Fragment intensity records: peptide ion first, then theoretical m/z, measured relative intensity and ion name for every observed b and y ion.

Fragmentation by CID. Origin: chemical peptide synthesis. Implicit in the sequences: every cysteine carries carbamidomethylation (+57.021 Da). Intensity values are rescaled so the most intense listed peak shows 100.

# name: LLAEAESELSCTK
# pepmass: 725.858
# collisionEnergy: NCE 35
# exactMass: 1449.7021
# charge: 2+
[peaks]
- 227.175(11) b_2
- 248.160(8) y_2
- 298.213(9) b_3
- 369.179(2) y_6 2+
- 408.191(44) y_3
- 427.255(13) b_4
- 477.216(4) y_8 2+
- 495.223(100) y_4
- 498.292(15) b_5
- 512.734(10) y_9 2+
- 577.256(3) y_10 2+
- 608.307(37) y_5
- 612.774(33) y_11 2+
- 627.335(30) b_6
- 669.316(8) y_12 2+
- 714.367(12) b_7
- 737.350(25) y_6
- 824.382(75) y_7
- 843.409(29) b_8
- 953.424(61) y_8
- 956.494(58) b_9
- 1024.462(59) y_9
- 1043.526(26) b_10
- 1153.504(31) y_10
- 1203.556(8) b_11
- 1224.541(67) y_11
- 1304.604(10) b_12

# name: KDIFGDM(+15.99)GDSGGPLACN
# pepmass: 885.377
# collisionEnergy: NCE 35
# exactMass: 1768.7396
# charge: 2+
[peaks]
- 293.091(30) y_2
- 357.213(9) b_3
- 364.129(19) y_3
- 477.213(1) y_4
- 498.211(1) b_9 2+
- 504.282(22) b_4
- 561.303(6) b_5
- 570.237(1) b_11 2+
- 574.265(35) y_5
- 598.748(2) b_12 2+
- 631.287(22) y_6
- 647.274(6) b_13 2+
- 676.330(33) b_6
- 688.308(19) y_7
- 703.816(12) b_14 2+
- 739.335(50) b_15 2+
- 775.340(31) y_8
- 819.350(95) b_16 2+
- 823.365(21) b_7
- 947.389(18) y_10
- 995.414(49) b_9
- 1082.446(33) b_10
- 1094.424(21) y_11
- 1139.467(28) b_11
- 1196.489(50) b_12
- 1209.451(8) y_12
- 1266.473(35) y_13
- 1293.542(3) b_13
- 1406.626(81) b_14
- 1413.541(28) y_14
- 1477.663(100) b_15
- 1526.625(3) y_15
- 1637.693(2) b_16

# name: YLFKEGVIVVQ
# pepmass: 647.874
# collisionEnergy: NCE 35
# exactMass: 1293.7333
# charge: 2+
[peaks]
- 246.145(48) y_2
- 277.155(12) b_2
- 345.213(25) y_3
- 424.223(4) b_3
- 458.297(40) y_4
- 475.771(10) b_8 2+
- 509.800(12) y_9 2+
- 525.305(58) b_9 2+
- 552.318(10) b_4
- 557.366(15) y_5
- 566.342(4) y_10 2+
- 574.839(65) b_10 2+
- 614.387(8) y_6
- 681.361(4) b_5
- 738.382(8) b_6
- 743.430(8) y_7
- 837.451(48) b_7
- 871.525(17) y_8
- 950.535(62) b_8
- 1018.593(35) y_9
- 1049.603(100) b_9
- 1131.677(2) y_10
- 1148.671(90) b_10

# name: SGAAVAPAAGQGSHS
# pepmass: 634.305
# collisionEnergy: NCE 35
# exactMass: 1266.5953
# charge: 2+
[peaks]
- 216.098(3) b_3
- 287.135(10) b_4
- 386.203(21) b_5
- 387.162(6) y_4
- 406.188(2) y_9 2+
- 441.707(2) y_10 2+
- 457.241(34) b_6
- 526.760(2) y_12 2+
- 554.293(1) b_7
- 562.278(1) y_13 2+
- 572.242(8) y_6
- 581.784(3) b_14 2+
- 625.330(4) b_8
- 643.279(3) y_7
- 696.367(6) b_9
- 714.317(2) y_8
- 811.369(100) y_9
- 881.448(4) b_11
- 882.406(74) y_10
- 981.475(11) y_11
- 1025.501(1) b_13

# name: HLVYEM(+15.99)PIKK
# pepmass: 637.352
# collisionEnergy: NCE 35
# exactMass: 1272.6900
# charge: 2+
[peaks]
- 251.150(50) b_2
- 275.208(4) y_2
- 350.219(14) b_3
- 395.184(2) b_6 2+
- 443.710(1) b_7 2+
- 462.747(2) y_7 2+
- 485.345(10) y_4
- 500.252(1) b_8 2+
- 512.281(2) y_8 2+
- 513.282(6) b_4
- 564.299(3) b_9 2+
- 568.823(23) y_9 2+
- 632.380(1) y_5
- 642.325(3) b_5
- 761.423(11) y_6
- 789.360(18) b_6
- 924.486(52) y_7
- 999.497(19) b_8
- 1023.554(100) y_8
- 1127.592(10) b_9
- 1136.638(12) y_9

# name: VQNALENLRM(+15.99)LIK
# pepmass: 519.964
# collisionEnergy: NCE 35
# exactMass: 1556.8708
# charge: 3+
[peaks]
- 228.134(8) b_2
- 342.177(1) b_3
- 413.214(1) b_4
- 452.276(1) y_7 2+
- 573.339(5) y_9 2+
- 608.858(5) y_10 2+
- 665.879(100) y_11 2+
- 729.909(12) y_12 2+

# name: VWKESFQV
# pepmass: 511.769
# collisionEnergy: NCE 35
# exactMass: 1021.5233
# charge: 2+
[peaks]
- 246.145(4) y_2
- 286.155(42) b_2
- 315.666(1) b_5 2+
- 389.200(3) b_6 2+
- 393.213(7) y_3
- 414.250(4) b_3
- 453.229(100) b_7 2+
- 462.235(16) y_7 2+
- 480.245(11) y_4
- 543.293(3) b_4
- 609.288(8) y_5
- 630.325(9) b_5
- 737.383(97) y_6
- 777.393(18) b_6
- 905.452(14) b_7
- 923.462(15) y_7

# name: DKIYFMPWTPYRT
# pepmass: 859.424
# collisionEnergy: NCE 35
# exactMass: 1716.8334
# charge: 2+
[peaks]
- 357.213(8) b_3
- 520.277(7) b_4
- 536.283(25) y_4
- 591.786(1) b_9 2+
- 637.330(9) y_5
- 640.313(1) b_10 2+
- 667.345(14) b_5
- 798.385(41) b_6
- 799.895(27) b_12 2+
- 801.911(28) y_12 2+
- 823.410(4) y_6
- 895.438(2) b_7
- 920.462(100) y_7
- 1051.503(38) y_8
- 1081.518(5) b_8
- 1182.565(13) b_9
- 1198.571(29) y_9
- 1361.635(32) y_10
- 1474.719(9) y_11

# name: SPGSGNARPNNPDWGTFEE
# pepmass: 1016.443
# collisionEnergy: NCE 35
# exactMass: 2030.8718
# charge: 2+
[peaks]
- 424.171(6) y_3
- 500.210(2) b_6
- 525.219(4) y_4
- 571.247(3) b_7
- 575.273(2) b_12 2+
- 582.241(10) y_5
- 632.787(4) b_13 2+
- 725.827(6) b_14 2+
- 727.348(60) b_8
- 754.337(9) b_15 2+
- 768.320(49) y_6
- 804.861(13) b_16 2+
- 823.863(1) y_14 2+
- 824.401(2) b_9
- 852.374(10) y_15 2+
- 878.395(50) b_17 2+
- 883.347(3) y_7
- 895.890(3) y_16 2+
- 924.401(25) y_17 2+
- 938.444(17) b_10
- 942.917(100) b_18 2+
- 972.927(15) y_18 2+
- 980.400(70) y_8
- 1052.487(93) b_11
- 1094.443(8) y_9
- 1149.540(5) b_12
- 1264.567(87) b_13
- 1305.538(45) y_11
- 1450.646(51) b_14
- 1461.639(11) y_12
- 1507.667(12) b_15
- 1532.676(5) y_13
- 1608.715(9) b_16
- 1646.719(2) y_14
- 1703.741(3) y_15
- 1755.783(1) b_17
- 1790.773(1) y_16
- 1847.794(2) y_17

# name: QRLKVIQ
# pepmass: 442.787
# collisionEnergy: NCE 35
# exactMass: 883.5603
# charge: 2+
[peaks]
- 147.076(44) y_1
- 260.160(34) y_2
- 285.167(6) b_2
- 313.211(3) b_5 2+
- 359.229(5) y_3
- 369.753(30) b_6 2+
- 378.758(6) y_6 2+
- 398.251(5) b_3
- 487.324(3) y_4
- 526.346(25) b_4
- 600.408(7) y_5
- 625.414(42) b_5
- 738.498(100) b_6
- 756.509(2) y_6

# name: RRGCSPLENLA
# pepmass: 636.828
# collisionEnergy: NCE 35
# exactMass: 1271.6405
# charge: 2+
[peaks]
- 203.139(1) y_2
- 313.210(5) b_2
- 357.677(3) b_6 2+
- 414.219(10) b_7 2+
- 478.740(100) b_8 2+
- 530.262(4) b_4
- 535.762(43) b_9 2+
- 559.309(2) y_5
- 592.304(44) b_10 2+
- 617.294(2) b_5
- 656.361(7) y_6
- 743.393(2) y_7
- 827.430(1) b_7
- 956.473(1) b_8
- 960.445(2) y_9
- 1070.516(1) b_9
- 1116.547(2) y_10